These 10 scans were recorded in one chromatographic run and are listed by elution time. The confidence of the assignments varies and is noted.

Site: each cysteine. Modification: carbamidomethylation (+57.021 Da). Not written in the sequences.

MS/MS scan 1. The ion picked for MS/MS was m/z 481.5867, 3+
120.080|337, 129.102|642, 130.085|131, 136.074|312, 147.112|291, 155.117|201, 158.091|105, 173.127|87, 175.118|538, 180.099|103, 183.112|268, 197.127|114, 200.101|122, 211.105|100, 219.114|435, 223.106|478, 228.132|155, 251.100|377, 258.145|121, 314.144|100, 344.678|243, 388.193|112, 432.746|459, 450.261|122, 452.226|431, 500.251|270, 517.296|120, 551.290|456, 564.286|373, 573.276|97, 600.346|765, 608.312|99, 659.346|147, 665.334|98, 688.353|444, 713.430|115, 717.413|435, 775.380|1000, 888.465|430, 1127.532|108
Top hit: INAQQLSHVNYR (prob. 0.99)
Precursor mass error: -3.0 ppm | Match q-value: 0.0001
Marked peaks:
* 136.074 = imm(Y)
* 158.091 = y1-NH3
* 175.118 = y1
* 200.101 = internal AQ
* 211.105 = b2-NH3
* 228.132 = b2
* 314.144 = internal NAQ
* 344.678 = y5++
* 388.193 = y6++
* 452.226 = y3
* 500.251 = y8-NH3++
* 551.290 = y4
* 608.312 = y10++
* 665.334 = y11++
* 688.353 = y5
* 775.380 = y6
* 888.465 = y7

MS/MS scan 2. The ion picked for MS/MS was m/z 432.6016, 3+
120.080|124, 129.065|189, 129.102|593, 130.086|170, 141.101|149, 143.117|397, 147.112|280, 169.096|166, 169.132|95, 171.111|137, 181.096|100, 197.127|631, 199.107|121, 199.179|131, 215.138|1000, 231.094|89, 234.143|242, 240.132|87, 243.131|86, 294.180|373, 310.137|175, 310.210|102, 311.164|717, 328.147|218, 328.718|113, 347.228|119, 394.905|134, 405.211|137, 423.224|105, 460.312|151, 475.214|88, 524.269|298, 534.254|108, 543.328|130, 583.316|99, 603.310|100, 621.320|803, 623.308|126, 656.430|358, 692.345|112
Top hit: LPATEKPVLLSK (prob. 0.99)
Precursor mass error: -2.4 ppm | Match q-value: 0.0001
Marked peaks:
* 129.102 = y1-H2O
* 130.086 = y1-NH3
* 147.112 = y1
* 234.143 = y2
* 328.718 = y6++
* 347.228 = y3
* 394.905 = y11+++
* 460.312 = y4
* 543.328 = y10++
* 656.430 = y6

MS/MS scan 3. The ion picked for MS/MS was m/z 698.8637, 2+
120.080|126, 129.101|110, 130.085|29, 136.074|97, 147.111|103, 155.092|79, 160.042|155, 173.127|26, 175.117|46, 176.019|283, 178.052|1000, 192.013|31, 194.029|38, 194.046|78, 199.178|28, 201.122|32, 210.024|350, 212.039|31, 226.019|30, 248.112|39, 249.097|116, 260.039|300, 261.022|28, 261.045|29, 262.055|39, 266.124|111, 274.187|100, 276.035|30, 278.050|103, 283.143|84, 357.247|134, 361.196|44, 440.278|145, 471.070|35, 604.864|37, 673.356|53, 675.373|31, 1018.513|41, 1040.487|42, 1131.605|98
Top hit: HQLVEDGFNPLK (prob. 0.90)
Precursor mass error: -1.3 ppm | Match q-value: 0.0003 | Organism: Homo sapiens
Marked peaks:
* 120.080 = imm(F)
* 129.101 = y1-H2O
* 130.085 = y1-NH3
* 147.111 = y1
* 248.112 = b2-H2O
* 249.097 = b2-NH3
* 266.124 = b2
* 357.247 = y3
* 361.196 = b3-H2O
* 675.373 = y6
* 1018.513 = y9
* 1040.487 = b9
* 1131.605 = y10

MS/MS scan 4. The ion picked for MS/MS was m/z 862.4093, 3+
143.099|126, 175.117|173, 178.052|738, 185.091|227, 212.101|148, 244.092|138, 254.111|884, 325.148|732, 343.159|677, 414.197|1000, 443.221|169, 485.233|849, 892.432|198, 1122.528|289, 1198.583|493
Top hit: [+42.0106]-AASAAAASAAAASAASGSPGPGEGSAGGEKR (prob. 0.60)
Marked peaks:
* 175.117 = y1
* 185.091 = b2
* 212.101 = internal GPG
* 244.092 = internal GEG
* 254.111 = b3-H2O
* 325.148 = b4-H2O
* 343.159 = b4
* 414.197 = b5
* 485.233 = b6
* 1198.583 = y13

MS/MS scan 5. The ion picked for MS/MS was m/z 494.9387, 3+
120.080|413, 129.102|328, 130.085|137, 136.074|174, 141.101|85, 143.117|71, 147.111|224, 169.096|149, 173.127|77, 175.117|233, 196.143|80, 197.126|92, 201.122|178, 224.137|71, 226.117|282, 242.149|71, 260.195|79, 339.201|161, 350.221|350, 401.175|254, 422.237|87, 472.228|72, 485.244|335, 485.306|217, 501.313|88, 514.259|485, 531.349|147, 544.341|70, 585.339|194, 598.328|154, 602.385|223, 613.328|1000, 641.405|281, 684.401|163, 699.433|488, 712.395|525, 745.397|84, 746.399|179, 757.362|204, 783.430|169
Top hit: NGVVDADIPALLGTK (prob. 0.85); or RWEVADLQPQLK (prob. 0.10)
Precursor mass error: -9.9 ppm | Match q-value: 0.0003 | Organism: Homo sapiens
Marked peaks for the first candidate:
* 129.102 = y1-H2O
* 130.085 = y1-NH3
* 147.111 = y1
* 201.122 = y4-NH3++
* 350.221 = y7++
* 485.244 = b5
* 531.349 = y5
* 598.328 = y12-NH3++
* 602.385 = y6
* 699.433 = y7
Probable second peptide in the scan: REDLVVAPAGITLK (3+), giving y2 260.195, b3 401.175, b4 514.259, b5 613.328, b6 712.395, b7 783.430

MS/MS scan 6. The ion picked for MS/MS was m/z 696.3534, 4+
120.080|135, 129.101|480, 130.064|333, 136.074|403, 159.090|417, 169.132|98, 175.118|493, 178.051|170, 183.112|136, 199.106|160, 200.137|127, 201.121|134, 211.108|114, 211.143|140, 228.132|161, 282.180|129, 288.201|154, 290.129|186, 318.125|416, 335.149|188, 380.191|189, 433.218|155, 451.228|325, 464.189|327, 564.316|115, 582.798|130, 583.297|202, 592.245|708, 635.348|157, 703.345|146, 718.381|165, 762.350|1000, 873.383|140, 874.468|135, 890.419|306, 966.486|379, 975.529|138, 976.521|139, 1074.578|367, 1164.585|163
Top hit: EIHALASASKPLASWTTQQGIQECR (prob. 0.90)
Precursor mass error: -0.8 ppm | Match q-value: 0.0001 | Organism: Homo sapiens
Marked peaks:
* 159.090 = imm(W)
* 175.118 = y1
* 211.143 = internal PL
* 282.180 = internal PLA
* 318.125 = y2-NH3
* 335.149 = y2
* 380.191 = b3
* 433.218 = b4-H2O
* 451.228 = b4
* 464.189 = y3
* 564.316 = b5
* 592.245 = y4
* 635.348 = b6
* 762.350 = y6
* 873.383 = y7-NH3
* 890.419 = y7

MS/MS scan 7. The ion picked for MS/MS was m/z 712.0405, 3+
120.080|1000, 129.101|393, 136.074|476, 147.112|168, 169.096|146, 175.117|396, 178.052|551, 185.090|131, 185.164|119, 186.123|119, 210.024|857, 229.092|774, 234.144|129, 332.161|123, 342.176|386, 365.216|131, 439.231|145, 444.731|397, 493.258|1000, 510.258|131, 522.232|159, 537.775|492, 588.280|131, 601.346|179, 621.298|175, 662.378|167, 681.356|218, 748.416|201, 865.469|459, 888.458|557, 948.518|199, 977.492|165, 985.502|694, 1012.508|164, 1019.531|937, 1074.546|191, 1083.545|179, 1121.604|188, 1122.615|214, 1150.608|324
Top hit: ARPYLFSNSLPPAVVGCASK (prob. 0.90)
Precursor mass error: -2.1 ppm | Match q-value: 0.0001 | Organism: Homo sapiens
Marked peaks:
* 120.080 = imm(F)
* 129.101 = y1-H2O
* 136.074 = imm(Y)
* 147.112 = y1
* 234.144 = y2
* 365.216 = internal PPAV
* 444.731 = y9++
* 493.258 = y10++
* 510.258 = b9-NH3++
* 522.232 = y5
* 601.346 = b5
* 621.298 = y6
* 748.416 = b6
* 888.458 = y9
* 985.502 = y10

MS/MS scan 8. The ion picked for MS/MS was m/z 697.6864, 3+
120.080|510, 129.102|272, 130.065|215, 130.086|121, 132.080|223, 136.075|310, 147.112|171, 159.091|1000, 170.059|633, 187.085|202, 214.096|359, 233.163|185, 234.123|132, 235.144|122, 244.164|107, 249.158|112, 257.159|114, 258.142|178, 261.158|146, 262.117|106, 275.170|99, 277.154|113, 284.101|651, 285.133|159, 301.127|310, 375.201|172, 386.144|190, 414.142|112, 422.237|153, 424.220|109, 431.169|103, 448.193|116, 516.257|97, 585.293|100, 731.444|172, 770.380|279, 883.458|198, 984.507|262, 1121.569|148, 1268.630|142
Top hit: WNFIYVFHTLGQYFQK (prob. 0.99)
Precursor mass error: -1.9 ppm | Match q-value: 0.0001 | Organism: Homo sapiens
Marked peaks:
* 120.080 = imm(F)
* 129.102 = y1-H2O
* 130.086 = y1-NH3
* 136.075 = imm(Y)
* 147.112 = y1
* 159.091 = imm(W)
* 233.163 = internal FI-CO
* 234.123 = internal NF-CO
* 249.158 = internal IY-CO
* 257.159 = y2-H2O
* 258.142 = y2-NH3
* 261.158 = internal FI
* 262.117 = internal NF
* 275.170 = y2
* 277.154 = internal IY
* 284.101 = b2-NH3
* 285.133 = internal FH
* 301.127 = b2
* 375.201 = internal NFI
* 422.237 = y3
* 424.220 = internal FIY
* 431.169 = b3-NH3
* 448.193 = b3
* 585.293 = y4
* 770.380 = y6
* 883.458 = y7
* 984.507 = y8
* 1121.569 = y9
* 1268.630 = y10

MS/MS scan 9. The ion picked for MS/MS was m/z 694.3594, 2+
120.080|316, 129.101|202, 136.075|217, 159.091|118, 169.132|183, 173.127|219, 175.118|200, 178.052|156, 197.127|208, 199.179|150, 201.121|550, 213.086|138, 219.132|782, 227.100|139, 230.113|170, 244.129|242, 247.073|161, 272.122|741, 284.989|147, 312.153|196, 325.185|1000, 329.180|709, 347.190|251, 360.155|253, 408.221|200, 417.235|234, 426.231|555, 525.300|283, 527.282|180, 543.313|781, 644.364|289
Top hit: DGVMDLLTPVQTV (prob. 0.90)
Precursor mass error: -1.6 ppm | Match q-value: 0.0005 | Organism: Homo sapiens
Marked peaks:
* 169.132 = internal PV-CO
* 197.127 = internal PV
* 201.121 = y2-H2O
* 219.132 = y2
* 230.113 = internal QT
* 244.129 = a3
* 247.073 = internal MD
* 272.122 = b3
* 325.185 = internal PVQ
* 329.180 = y3-H2O
* 347.190 = y3
* 360.155 = internal MDL
* 426.231 = internal TPVQ
* 525.300 = y5-H2O
* 543.313 = y5
* 644.364 = y6

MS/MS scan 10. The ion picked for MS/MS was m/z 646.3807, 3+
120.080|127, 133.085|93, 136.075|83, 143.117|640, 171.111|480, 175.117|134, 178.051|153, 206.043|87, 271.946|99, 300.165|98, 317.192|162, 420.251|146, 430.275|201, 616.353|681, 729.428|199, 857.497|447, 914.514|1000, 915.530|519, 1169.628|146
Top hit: AVATAAAVLAALGGALWLAAR (prob. 0.90)
Precursor mass error: -2.9 ppm | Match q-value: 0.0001 | Organism: Homo sapiens
Marked peaks:
* 143.117 = a2
* 171.111 = b2
* 175.117 = y1
* 300.165 = y3-NH3
* 317.192 = y3
* 430.275 = y4
* 616.353 = y5
* 729.428 = y6
* 857.497 = y8
* 914.514 = y9

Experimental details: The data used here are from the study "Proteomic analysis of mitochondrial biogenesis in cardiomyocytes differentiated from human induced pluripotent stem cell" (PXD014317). Organisms in this study: Homo sapiens and Mus musculus. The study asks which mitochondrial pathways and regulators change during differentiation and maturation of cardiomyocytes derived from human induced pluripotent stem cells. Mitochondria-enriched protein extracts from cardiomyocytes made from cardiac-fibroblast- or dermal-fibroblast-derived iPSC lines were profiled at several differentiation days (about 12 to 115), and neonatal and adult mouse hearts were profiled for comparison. Recorded for this sample: material: iPSC-derived cardiomyocytes; time: day 115 of differentiation; extract: mitochondria-enriched protein extract. Enzyme: trypsin. MS used: Q Exactive.